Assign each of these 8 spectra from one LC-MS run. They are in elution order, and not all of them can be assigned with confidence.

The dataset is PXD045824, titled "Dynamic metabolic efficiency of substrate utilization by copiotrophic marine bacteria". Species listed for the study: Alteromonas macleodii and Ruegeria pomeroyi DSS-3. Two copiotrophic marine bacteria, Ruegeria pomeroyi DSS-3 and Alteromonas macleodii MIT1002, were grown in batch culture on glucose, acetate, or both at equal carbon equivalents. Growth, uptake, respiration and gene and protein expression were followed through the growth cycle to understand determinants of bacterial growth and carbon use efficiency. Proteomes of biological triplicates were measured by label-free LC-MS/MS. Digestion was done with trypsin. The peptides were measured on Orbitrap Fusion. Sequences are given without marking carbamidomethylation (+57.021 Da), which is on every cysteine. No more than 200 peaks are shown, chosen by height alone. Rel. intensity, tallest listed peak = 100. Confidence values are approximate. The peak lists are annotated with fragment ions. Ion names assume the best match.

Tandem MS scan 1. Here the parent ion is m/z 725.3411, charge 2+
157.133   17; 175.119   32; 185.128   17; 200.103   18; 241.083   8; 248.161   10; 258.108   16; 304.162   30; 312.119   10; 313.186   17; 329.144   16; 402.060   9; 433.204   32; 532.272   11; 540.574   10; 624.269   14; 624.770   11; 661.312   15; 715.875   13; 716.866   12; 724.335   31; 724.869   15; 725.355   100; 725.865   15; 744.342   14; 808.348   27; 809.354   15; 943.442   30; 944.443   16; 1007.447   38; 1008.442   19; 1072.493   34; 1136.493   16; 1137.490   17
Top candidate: no confident match
Several fragments fit a peptide of similar m/z: LAQEAQM[Oxidation]EVEER (2+, m/z 724.84): y1 175.119, b2 185.128, y2 304.162, b3 313.186, y3 433.204, y4 532.272, y5 661.312, y6 808.348, y8 1007.447, y9 1136.493

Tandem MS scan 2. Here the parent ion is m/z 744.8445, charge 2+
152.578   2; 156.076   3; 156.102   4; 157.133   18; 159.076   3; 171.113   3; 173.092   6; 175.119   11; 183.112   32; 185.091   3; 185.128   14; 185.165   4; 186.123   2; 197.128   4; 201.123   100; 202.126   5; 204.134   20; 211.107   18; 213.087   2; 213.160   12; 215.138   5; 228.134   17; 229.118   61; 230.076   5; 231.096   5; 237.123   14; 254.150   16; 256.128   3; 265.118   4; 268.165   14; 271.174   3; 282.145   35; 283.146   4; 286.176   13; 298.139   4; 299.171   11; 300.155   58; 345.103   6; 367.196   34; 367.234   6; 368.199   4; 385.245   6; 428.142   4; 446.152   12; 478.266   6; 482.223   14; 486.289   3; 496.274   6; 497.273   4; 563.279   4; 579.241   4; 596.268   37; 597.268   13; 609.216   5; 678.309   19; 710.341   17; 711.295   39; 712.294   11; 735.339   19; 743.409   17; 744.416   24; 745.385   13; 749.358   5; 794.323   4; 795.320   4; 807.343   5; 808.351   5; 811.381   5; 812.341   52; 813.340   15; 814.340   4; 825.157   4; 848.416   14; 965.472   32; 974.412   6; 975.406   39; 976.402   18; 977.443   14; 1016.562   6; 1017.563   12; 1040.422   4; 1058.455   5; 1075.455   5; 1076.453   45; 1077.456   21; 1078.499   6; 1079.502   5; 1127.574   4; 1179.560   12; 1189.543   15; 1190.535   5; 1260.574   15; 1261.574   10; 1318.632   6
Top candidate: unidentified

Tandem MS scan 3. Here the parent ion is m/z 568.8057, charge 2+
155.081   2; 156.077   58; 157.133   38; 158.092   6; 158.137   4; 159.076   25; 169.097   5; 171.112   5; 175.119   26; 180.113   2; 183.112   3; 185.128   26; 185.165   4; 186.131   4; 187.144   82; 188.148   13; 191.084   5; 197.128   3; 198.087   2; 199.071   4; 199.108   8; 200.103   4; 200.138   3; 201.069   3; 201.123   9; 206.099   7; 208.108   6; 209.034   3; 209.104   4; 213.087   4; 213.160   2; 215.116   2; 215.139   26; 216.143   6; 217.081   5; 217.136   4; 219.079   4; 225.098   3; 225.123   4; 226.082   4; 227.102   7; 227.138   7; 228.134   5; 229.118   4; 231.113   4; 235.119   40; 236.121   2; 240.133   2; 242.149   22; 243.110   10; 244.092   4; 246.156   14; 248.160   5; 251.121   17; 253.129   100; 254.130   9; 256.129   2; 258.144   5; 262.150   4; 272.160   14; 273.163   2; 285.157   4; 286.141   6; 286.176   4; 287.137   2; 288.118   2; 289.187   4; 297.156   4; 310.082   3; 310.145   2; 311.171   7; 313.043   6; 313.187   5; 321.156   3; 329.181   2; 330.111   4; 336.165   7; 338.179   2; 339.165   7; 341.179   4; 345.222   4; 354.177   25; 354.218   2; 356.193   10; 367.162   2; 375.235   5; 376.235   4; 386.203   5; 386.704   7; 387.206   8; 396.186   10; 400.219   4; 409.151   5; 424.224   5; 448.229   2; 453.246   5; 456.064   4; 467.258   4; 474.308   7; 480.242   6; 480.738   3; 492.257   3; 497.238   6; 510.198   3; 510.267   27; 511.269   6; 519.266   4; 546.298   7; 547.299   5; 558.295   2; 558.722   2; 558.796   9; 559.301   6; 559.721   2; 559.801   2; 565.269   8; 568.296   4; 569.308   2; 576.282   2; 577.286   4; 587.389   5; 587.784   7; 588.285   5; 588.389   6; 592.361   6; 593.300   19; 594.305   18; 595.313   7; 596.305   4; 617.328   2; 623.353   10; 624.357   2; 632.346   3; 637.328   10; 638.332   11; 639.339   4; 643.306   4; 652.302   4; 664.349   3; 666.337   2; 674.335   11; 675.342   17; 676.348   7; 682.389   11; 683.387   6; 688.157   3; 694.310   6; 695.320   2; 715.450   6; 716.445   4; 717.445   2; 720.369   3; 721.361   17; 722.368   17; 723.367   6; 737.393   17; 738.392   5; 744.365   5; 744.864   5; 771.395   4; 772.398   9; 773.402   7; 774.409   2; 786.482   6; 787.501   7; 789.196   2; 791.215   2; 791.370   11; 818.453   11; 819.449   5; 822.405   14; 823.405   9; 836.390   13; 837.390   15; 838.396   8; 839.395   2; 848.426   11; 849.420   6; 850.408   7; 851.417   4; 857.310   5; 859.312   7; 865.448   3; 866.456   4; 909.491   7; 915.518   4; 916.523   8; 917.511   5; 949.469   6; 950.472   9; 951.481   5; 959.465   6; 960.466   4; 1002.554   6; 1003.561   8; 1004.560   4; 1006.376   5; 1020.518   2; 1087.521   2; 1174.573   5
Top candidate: unidentified

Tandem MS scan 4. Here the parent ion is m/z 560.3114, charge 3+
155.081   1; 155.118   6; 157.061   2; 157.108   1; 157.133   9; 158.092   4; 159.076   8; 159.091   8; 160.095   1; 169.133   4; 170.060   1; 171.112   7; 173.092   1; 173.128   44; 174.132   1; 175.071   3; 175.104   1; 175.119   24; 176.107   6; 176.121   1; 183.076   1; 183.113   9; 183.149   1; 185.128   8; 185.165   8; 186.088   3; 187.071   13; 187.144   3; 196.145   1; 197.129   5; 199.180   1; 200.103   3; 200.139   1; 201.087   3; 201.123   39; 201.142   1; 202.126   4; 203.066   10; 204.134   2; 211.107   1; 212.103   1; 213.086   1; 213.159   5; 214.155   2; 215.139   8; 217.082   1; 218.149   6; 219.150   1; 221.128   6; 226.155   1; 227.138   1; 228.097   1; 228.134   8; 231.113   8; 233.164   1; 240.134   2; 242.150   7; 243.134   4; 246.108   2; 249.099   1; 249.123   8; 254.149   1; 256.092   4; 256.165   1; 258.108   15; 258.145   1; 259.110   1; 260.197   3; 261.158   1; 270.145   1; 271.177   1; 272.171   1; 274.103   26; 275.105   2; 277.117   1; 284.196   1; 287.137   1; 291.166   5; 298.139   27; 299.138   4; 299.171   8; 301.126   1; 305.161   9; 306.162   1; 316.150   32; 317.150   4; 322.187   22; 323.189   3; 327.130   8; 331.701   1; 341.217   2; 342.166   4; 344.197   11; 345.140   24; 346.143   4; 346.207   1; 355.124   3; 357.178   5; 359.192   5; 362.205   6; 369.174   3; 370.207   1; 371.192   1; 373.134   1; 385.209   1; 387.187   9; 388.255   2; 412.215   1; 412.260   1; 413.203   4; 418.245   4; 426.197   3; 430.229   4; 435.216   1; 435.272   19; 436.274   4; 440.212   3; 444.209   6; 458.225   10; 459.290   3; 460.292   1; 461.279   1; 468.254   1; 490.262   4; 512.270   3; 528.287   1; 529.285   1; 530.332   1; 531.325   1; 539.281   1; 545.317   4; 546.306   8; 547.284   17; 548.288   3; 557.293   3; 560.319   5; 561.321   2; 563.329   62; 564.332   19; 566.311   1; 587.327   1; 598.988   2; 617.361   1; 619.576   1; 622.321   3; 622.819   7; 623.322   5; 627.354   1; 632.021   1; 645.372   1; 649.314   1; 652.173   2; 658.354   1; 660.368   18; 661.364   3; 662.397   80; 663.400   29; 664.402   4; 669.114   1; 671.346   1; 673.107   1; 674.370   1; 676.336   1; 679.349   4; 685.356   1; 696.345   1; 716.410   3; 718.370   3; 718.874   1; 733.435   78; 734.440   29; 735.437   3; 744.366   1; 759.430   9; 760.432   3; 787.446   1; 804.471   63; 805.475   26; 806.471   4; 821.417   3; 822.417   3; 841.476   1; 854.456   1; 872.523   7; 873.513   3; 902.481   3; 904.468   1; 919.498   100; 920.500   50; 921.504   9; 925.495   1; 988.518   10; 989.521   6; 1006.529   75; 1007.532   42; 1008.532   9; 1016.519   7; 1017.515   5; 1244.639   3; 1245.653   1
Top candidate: unassigned
Several fragments fit a peptide of similar m/z: LSDAAVQIFR (2+, m/z 560.31): y1 175.119, b2 201.123, b3 316.150, y2 322.187, b4 387.187, y3 435.272, b5 458.225, b6 557.293, y4 563.329, y5 662.397, b7 685.356, y6 733.435, y7 804.471, y8 919.498, y9 1006.529

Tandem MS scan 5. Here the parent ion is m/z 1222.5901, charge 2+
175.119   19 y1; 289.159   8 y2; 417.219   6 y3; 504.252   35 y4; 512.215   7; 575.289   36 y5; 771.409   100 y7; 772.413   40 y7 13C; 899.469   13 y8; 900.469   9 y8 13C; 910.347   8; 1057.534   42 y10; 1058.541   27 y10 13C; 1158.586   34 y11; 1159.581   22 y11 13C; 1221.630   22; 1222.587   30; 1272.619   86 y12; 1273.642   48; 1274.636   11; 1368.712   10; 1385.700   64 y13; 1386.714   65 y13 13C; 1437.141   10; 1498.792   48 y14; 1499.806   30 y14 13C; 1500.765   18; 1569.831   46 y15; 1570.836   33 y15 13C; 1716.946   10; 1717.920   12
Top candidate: STYGTGCFALLNTGTQPVASQNR via the M+1 peak
Assignment confidence: 0.90
Other candidates: none close
Molecular formula: C103H163N31O36S

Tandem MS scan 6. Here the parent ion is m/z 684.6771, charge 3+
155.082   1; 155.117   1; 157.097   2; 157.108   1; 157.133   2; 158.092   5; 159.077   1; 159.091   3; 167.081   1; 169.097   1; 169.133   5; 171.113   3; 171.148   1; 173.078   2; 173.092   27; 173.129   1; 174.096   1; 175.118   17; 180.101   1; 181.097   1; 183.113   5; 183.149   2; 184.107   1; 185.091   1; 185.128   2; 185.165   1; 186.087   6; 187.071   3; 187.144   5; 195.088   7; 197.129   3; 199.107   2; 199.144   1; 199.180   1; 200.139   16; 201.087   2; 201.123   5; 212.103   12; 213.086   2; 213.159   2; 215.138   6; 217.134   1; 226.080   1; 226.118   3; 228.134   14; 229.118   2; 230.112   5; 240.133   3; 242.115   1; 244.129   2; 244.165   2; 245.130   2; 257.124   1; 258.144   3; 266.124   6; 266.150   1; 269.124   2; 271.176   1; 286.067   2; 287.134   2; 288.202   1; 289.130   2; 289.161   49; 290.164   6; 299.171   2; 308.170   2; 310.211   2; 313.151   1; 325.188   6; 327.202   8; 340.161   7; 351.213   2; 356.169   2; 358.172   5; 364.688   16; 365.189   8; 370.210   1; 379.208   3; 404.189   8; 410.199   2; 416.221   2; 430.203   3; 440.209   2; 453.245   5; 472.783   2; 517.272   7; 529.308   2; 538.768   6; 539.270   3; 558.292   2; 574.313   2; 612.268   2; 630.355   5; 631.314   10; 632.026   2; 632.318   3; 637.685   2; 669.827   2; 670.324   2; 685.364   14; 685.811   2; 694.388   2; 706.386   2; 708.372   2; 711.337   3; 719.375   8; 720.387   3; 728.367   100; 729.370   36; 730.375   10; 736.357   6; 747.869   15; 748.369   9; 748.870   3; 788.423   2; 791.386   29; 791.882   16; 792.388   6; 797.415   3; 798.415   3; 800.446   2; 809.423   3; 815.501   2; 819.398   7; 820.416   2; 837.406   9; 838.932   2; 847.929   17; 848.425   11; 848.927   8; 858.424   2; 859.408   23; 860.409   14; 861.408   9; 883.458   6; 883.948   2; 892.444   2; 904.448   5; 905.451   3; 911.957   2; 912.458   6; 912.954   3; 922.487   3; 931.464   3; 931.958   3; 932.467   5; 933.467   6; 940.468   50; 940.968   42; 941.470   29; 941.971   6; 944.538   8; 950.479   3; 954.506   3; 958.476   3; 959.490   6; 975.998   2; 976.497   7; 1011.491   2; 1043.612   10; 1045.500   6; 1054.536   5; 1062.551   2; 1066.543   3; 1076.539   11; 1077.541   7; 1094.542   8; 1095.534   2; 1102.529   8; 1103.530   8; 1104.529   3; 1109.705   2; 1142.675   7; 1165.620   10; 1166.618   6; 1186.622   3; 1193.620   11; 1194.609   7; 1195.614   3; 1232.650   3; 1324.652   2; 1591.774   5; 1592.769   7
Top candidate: unassigned
Several fragments fit a peptide of similar m/z: HGIGLLDFVENR (2+, m/z 685.36): y1 175.118, b2 195.088, y2 289.161, b3 308.170, y4 517.272, b7 706.386, y9 1062.551, b11 1195.614

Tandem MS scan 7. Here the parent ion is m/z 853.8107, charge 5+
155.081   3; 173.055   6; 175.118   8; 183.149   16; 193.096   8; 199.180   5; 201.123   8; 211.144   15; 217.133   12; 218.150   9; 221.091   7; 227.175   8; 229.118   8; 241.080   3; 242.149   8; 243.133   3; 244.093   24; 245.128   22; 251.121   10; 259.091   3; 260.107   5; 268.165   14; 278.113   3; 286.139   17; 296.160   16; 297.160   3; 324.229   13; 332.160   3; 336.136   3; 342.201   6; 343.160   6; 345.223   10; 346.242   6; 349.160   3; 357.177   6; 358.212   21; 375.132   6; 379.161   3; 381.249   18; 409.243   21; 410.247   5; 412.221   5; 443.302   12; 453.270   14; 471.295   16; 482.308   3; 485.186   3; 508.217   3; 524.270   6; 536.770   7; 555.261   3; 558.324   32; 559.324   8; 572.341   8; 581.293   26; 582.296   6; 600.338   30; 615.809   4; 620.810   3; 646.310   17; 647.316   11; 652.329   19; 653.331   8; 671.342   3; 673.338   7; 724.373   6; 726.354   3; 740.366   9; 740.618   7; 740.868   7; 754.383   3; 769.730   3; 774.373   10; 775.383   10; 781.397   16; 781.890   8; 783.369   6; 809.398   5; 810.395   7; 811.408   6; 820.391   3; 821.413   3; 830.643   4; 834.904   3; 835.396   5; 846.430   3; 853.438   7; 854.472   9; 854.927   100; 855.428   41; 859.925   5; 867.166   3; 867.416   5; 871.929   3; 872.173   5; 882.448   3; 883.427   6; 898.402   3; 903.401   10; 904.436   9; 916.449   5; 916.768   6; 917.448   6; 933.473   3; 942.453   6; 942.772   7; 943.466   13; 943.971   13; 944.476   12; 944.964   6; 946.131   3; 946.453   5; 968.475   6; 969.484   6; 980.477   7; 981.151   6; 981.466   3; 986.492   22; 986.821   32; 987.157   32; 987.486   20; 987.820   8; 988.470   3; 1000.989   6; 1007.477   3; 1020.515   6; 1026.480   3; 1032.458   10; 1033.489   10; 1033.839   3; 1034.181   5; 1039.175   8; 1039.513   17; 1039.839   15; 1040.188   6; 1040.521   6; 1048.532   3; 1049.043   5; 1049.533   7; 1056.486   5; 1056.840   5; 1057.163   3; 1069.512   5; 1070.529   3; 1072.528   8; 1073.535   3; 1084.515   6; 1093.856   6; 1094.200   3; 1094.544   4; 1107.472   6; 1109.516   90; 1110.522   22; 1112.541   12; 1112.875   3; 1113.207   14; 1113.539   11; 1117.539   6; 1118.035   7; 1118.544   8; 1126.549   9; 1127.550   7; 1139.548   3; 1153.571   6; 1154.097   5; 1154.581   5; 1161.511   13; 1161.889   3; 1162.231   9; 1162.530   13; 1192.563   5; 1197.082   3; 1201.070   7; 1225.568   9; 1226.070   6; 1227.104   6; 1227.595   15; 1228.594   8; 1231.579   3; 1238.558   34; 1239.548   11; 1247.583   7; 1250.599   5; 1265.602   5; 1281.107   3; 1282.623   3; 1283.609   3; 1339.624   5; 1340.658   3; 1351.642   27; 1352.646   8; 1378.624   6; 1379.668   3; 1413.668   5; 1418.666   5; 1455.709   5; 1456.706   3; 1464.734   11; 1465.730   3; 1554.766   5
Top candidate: none found

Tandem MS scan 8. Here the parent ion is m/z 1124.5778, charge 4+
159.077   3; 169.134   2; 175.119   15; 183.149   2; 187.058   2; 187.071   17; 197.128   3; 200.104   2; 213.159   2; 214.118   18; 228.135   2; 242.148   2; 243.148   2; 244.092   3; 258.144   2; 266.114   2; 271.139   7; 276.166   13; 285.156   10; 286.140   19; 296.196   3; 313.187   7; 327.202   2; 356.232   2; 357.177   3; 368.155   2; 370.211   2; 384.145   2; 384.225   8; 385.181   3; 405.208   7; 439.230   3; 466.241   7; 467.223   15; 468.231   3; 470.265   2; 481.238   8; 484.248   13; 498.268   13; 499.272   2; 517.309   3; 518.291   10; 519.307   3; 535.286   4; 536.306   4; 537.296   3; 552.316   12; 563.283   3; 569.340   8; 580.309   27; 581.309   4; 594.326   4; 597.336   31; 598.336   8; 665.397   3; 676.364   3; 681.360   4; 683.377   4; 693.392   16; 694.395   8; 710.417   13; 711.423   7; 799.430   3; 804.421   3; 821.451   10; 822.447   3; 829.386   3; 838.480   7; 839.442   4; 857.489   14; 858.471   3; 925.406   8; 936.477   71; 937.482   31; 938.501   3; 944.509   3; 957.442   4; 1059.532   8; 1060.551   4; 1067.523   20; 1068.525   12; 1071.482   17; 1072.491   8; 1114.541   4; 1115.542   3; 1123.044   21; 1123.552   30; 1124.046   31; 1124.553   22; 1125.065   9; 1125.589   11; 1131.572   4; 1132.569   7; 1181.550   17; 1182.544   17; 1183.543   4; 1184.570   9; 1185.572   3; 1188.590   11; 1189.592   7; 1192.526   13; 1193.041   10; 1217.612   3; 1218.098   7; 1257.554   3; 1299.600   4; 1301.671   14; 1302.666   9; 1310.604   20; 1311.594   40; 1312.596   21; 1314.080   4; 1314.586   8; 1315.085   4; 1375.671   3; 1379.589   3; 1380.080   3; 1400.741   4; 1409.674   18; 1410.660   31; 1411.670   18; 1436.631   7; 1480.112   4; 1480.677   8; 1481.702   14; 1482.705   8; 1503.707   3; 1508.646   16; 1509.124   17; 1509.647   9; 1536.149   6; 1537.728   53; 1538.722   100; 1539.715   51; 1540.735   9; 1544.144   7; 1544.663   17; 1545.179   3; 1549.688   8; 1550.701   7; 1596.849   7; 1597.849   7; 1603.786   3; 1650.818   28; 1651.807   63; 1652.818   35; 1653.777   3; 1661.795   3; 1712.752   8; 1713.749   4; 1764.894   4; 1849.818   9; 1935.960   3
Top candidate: unknown
Several fragments fit a peptide of similar m/z: VNVGNIIGAVENMPGTYLETR (2+, m/z 1124.07): y1 175.119, b2 214.118, y2 276.166, b3 313.187, b4 370.211, y3 405.208, b5 484.248, y4 518.291, b6 597.336, y5 681.360, b7 710.417, b9 838.480, y8 936.477, y9 1067.523, y11 1310.604, y12 1409.674, y14 1537.728, y15 1650.818